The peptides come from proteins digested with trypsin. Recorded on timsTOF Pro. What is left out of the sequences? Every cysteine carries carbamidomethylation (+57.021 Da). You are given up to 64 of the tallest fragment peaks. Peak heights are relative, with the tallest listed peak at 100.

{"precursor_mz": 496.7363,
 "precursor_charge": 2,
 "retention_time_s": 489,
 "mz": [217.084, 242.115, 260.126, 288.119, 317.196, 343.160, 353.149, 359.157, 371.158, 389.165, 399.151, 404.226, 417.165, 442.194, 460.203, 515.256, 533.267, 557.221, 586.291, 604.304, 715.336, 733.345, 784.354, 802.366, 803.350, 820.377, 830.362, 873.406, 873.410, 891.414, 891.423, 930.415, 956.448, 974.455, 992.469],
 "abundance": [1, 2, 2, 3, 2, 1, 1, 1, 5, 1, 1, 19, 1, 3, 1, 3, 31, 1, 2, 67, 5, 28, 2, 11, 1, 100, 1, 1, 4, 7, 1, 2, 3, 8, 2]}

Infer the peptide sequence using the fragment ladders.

Precursor m/z = 496.7363, charge = 2+, neutral mass = 991.458 Da.

Here is the y series, read from the C-terminus and starting from water plus a proton (19.018):
y? 317.196: +298.178 = a stretch that the mass alone does not identify
y? 404.226: +87.030 = S
y? 533.267: +129.041 = E
y? 604.304: +71.037 = A
y? 733.345: +129.041 = E
y? 820.377: +87.032 = S
y? 891.414: +71.037 = A
MH+ - last y ion: 101.05 = T

b-ion series, N-terminus onward, starting at 1.007 (a proton):
b? 260.126: +259.119 = a gap that could be C(+57.02) + V, or K + M, or M + Q
b? 389.165: +129.039 = E
b? 460.203: +71.038 = A

Putting the steps together: TASEAES(298.178 Da). This is not a full sequence.

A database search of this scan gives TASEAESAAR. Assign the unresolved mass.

Gap 298.178 -> AAR (298.175)
Its calculated mass is 991.457 Da, and the precursor gives 991.458.

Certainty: 99%
Fragment annotation:
b3-H2O: 242.12
b3: 260.13
int(ASE): 288.12
y3: 317.20
int(ASEA): 359.16
b4-H2O: 371.16
b4: 389.17
y4: 404.23
b5-H2O: 442.19
b5: 460.20
y5-H2O: 515.26
y5: 533.27
y6-H2O: 586.29
y6: 604.30
y7-H2O: 715.34
y7: 733.35
y8-H2O: 802.37
y8-NH3: 803.35
y8: 820.38
y9-H2O: 873.41
y9: 891.41
precursor: 992.47